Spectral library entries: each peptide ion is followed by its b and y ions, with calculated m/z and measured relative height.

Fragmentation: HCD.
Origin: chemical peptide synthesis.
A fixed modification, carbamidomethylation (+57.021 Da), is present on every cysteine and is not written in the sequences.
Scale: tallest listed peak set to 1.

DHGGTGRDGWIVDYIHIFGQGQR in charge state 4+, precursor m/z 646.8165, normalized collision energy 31
Mz 175.119 Int 0.081 y1
Mz 253.093 Int 0.804 b2
Mz 303.178 Int 0.013 y2
Mz 310.115 Int 0.075 b3
Mz 360.199 Int 0.050 y3
Mz 367.136 Int 0.012 b4
Mz 398.670 Int 0.024 b8++
Mz 403.219 Int 0.016 y7++
Mz 471.749 Int 0.414 y8++
Mz 488.258 Int 0.044 y4
Mz 510.564 Int 0.011 b14+++
Mz 520.221 Int 0.072 b10++
Mz 528.291 Int 0.039 y9++
Mz 545.279 Int 0.331 y5
Mz 576.763 Int 0.111 b11++
Mz 593.945 Int 0.416 b16+++
Mz 609.823 Int 0.116 y10++
Mz 626.297 Int 0.134 b12++
Mz 631.639 Int 0.074 b17+++
Mz 667.336 Int 0.047 y11++
Mz 680.662 Int 0.019 b18+++
Mz 683.810 Int 0.608 b13++
Mz 692.347 Int 1.000 y6
Mz 716.870 Int 0.076 y12++
Mz 740.043 Int 0.025 y19+++
Mz 742.356 Int 0.035 b20+++
Mz 759.050 Int 0.080 y20+++
Mz 765.342 Int 0.393 b14++
Mz 773.412 Int 0.041 y13++
Mz 778.058 Int 0.551 y21+++
Mz 805.432 Int 0.463 y7
Mz 821.884 Int 0.156 b15++
Mz 890.414 Int 0.027 b16++
Mz 942.490 Int 0.155 y8
Mz 1366.613 Int 0.021 b13

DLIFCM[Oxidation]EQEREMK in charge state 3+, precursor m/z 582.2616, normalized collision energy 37
Mz 147.113 Int 0.550 y1
Mz 229.118 Int 1.000 b2
Mz 278.153 Int 0.309 y2
Mz 342.202 Int 0.101 b3
Mz 407.196 Int 0.048 y3
Mz 548.742 Int 0.063 y8++
Mz 563.297 Int 0.246 y4
Mz 628.757 Int 0.410 y9++
Mz 692.340 Int 0.301 y5
Mz 702.291 Int 0.490 y10++
Mz 758.833 Int 0.125 y11++
Mz 820.398 Int 0.386 y6
Mz 949.441 Int 0.525 y7
Mz 1096.476 Int 0.237 y8
Mz 1256.507 Int 0.102 y9

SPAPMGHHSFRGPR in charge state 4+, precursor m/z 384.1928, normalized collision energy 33
Mz 175.119 Int 0.064 y1
Mz 185.092 Int 0.161 b2
Mz 256.129 Int 0.032 b3
Mz 272.172 Int 0.019 y2
Mz 286.156 Int 0.058 y7+++
Mz 316.685 Int 0.019 y5++
Mz 329.193 Int 0.054 y3
Mz 331.842 Int 0.051 y8+++
Mz 350.850 Int 0.056 y9+++
Mz 353.182 Int 0.008 b4
Mz 360.201 Int 0.149 y6++
Mz 394.530 Int 0.092 y10+++
Mz 426.881 Int 0.510 y11+++
Mz 428.730 Int 0.363 y7++
Mz 450.560 Int 0.045 y12+++
Mz 497.260 Int 0.129 y8++
Mz 525.771 Int 0.945 y9++
Mz 591.291 Int 1.000 y10++
Mz 631.796 Int 0.044 b12++
Mz 639.817 Int 0.293 y11++
Mz 675.336 Int 0.055 y12++
Mz 719.395 Int 0.032 y6
Mz 856.454 Int 0.018 y7

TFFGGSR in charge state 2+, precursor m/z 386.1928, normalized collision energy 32
Mz 175.119 Int 0.101 y1
Mz 249.123 Int 0.127 b2
Mz 262.135 Int 0.010 y5++
Mz 319.172 Int 0.038 y3
Mz 335.669 Int 0.006 y6++
Mz 376.194 Int 0.378 y4
Mz 523.262 Int 1.000 y5
Mz 670.331 Int 0.053 y6

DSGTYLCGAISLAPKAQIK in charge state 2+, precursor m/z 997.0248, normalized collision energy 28
Mz 147.113 Int 0.162 y1
Mz 260.197 Int 0.138 y2
Mz 361.135 Int 0.199 b4
Mz 388.255 Int 0.120 y3
Mz 459.293 Int 0.144 y4
Mz 524.199 Int 0.133 b5
Mz 637.283 Int 0.402 b6
Mz 678.887 Int 0.140 y13++
Mz 684.440 Int 1.000 y6
Mz 735.429 Int 0.187 y14++
Mz 755.477 Int 0.602 y7
Mz 797.313 Int 0.154 b7
Mz 816.961 Int 0.126 y15++
Mz 868.561 Int 0.200 y8
Mz 895.995 Int 0.130 y17++
Mz 925.372 Int 0.223 b9
Mz 939.511 Int 0.186 y18++
Mz 955.594 Int 0.888 y9
Mz 1038.456 Int 0.148 b10
Mz 1068.678 Int 0.511 y10
Mz 1139.715 Int 0.151 y11
Mz 1196.736 Int 0.696 y12
Mz 1356.767 Int 0.665 y13
Mz 1469.851 Int 0.270 y14

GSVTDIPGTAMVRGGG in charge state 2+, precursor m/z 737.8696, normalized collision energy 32
Mz 244.129 Int 0.013 b3
Mz 345.177 Int 0.015 b4
Mz 445.252 Int 0.057 y5
Mz 451.729 Int 0.049 y10++
Mz 460.204 Int 0.083 b5
Mz 573.288 Int 0.076 b6
Mz 576.292 Int 0.016 y6
Mz 647.329 Int 0.013 y7
Mz 805.398 Int 0.050 y9
Mz 902.451 Int 1.000 y10
Mz 1015.535 Int 0.058 y11
Mz 1130.562 Int 0.038 y12
Mz 1231.610 Int 0.038 y13

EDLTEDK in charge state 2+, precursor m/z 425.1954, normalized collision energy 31
Mz 147.113 Int 0.186 y1
Mz 245.077 Int 0.110 b2
Mz 246.619 Int 0.005 y4++
Mz 262.140 Int 0.584 y2
Mz 303.161 Int 0.045 y5++
Mz 391.182 Int 0.247 y3
Mz 459.209 Int 0.019 b4
Mz 492.230 Int 1.000 y4
Mz 605.314 Int 0.279 y5
Mz 720.341 Int 0.102 y6

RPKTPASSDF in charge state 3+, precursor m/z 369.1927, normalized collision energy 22
Mz 166.086 Int 0.325 y1
Mz 254.161 Int 0.030 b2
Mz 281.113 Int 0.018 y2
Mz 290.682 Int 0.009 b5++
Mz 326.200 Int 0.051 b6++
Mz 369.716 Int 0.172 b7++
Mz 382.256 Int 0.014 b3
Mz 413.233 Int 0.069 b8++
Mz 470.746 Int 1.000 b9++
Mz 483.304 Int 0.025 b4
Mz 651.394 Int 0.018 b6

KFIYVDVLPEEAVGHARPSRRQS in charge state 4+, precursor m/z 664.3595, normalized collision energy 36
Mz 106.050 Int 0.041 y1
Mz 276.171 Int 0.043 b2
Mz 365.701 Int 0.011 y6++
Mz 383.710 Int 0.017 b6++
Mz 389.255 Int 0.096 b3
Mz 390.210 Int 0.042 y3
Mz 417.566 Int 0.019 y11+++
Mz 433.245 Int 0.009 b7++
Mz 441.245 Int 0.042 y12+++
Mz 479.270 Int 0.015 y8++
Mz 484.259 Int 0.043 y13+++
Mz 527.273 Int 0.017 y14+++
Mz 547.800 Int 0.032 y9++
Mz 552.318 Int 0.073 b4
Mz 559.624 Int 0.629 y15+++
Mz 576.311 Int 0.108 y10++
Mz 590.314 Int 0.040 b16+++
Mz 597.319 Int 0.060 y16+++
Mz 625.845 Int 0.078 y11++
Mz 630.342 Int 0.016 y17+++
Mz 651.386 Int 0.082 b5
Mz 661.363 Int 0.164 y12++
Mz 668.684 Int 0.014 y18+++
Mz 725.885 Int 0.207 y13++
Mz 730.395 Int 0.018 y6
Mz 752.408 Int 0.015 b13++
Mz 756.061 Int 0.017 y20+++
Mz 766.413 Int 0.305 b6
Mz 790.406 Int 0.178 y14++
Mz 838.932 Int 1.000 y15++
Mz 865.482 Int 0.232 b7
Mz 886.497 Int 0.037 y7
Mz 895.474 Int 0.096 y16++
Mz 945.009 Int 0.040 y17++
Mz 978.566 Int 0.047 b8
Mz 1002.522 Int 0.070 y18++
Mz 1052.056 Int 0.042 y19++
Mz 1133.588 Int 0.022 y20++

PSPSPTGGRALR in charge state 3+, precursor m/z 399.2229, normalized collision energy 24
Mz 175.119 Int 0.013 y1
Mz 185.092 Int 0.159 b2
Mz 369.177 Int 0.003 b4
Mz 414.246 Int 0.124 y8++
Mz 457.762 Int 0.075 y9++
Mz 506.288 Int 1.000 y10++
Mz 549.804 Int 0.344 y11++
Mz 827.485 Int 0.003 y8

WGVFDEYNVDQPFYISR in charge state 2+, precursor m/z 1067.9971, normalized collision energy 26
Mz 175.119 Int 0.093 y1
Mz 244.108 Int 0.283 b2
Mz 262.151 Int 0.328 y2
Mz 343.176 Int 0.306 b3
Mz 375.235 Int 0.282 y3
Mz 490.245 Int 0.042 b4
Mz 538.298 Int 0.194 y4
Mz 605.272 Int 0.140 b5
Mz 685.367 Int 0.061 y5
Mz 734.314 Int 0.095 b6
Mz 782.420 Int 1.000 y6
Mz 896.912 Int 0.056 y14++
Mz 897.378 Int 0.136 b7
Mz 910.478 Int 0.460 y7
Mz 946.447 Int 0.023 y15++
Mz 974.957 Int 0.019 y16++
Mz 1011.421 Int 0.096 b8
Mz 1025.505 Int 0.800 y8
Mz 1110.489 Int 0.182 b9
Mz 1124.573 Int 0.319 y9
Mz 1225.516 Int 0.173 b10
Mz 1238.616 Int 0.595 y10
Mz 1353.575 Int 0.173 b11
Mz 1401.680 Int 0.443 y11
Mz 1530.722 Int 0.222 y12
Mz 1597.696 Int 0.025 b13
Mz 1645.749 Int 0.283 y13
Mz 1760.759 Int 0.021 b14
Mz 1792.818 Int 0.209 y14
Mz 1873.843 Int 0.051 b15

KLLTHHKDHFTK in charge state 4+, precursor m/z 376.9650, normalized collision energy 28
Mz 147.113 Int 0.215 y1
Mz 248.160 Int 0.474 y2
Mz 304.828 Int 0.704 y7+++
Mz 395.229 Int 0.433 y3
Mz 453.582 Int 0.293 b11+++
Mz 456.738 Int 0.641 y7++
Mz 459.586 Int 0.343 y11+++
Mz 525.267 Int 0.485 y8++
Mz 532.288 Int 0.320 y4
Mz 575.791 Int 1.000 y9++
Mz 632.333 Int 0.446 y10++
Mz 647.315 Int 0.234 y5
Mz 775.410 Int 0.310 y6
Mz 912.469 Int 0.264 y7

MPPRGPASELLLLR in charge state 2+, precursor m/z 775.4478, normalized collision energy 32
Mz 175.119 Int 1.000 y1
Mz 229.101 Int 0.148 b2
Mz 288.203 Int 0.136 y2
Mz 462.224 Int 0.099 b9++
Mz 482.254 Int 0.371 b4
Mz 514.371 Int 0.063 y4
Mz 518.766 Int 0.301 b10++
Mz 575.308 Int 0.255 b11++
Mz 627.455 Int 0.373 y5
Mz 631.850 Int 0.115 b12++
Mz 661.401 Int 0.316 y12++
Mz 688.392 Int 0.082 b13++
Mz 709.928 Int 0.335 y13++
Mz 923.440 Int 0.419 b9
Mz 1011.620 Int 0.162 y9
Mz 1036.524 Int 0.221 b10
Mz 1068.641 Int 0.888 y10
Mz 1149.609 Int 0.300 b11
Mz 1262.693 Int 0.311 b12
Mz 1321.795 Int 0.064 y12
Mz 1375.777 Int 0.340 b13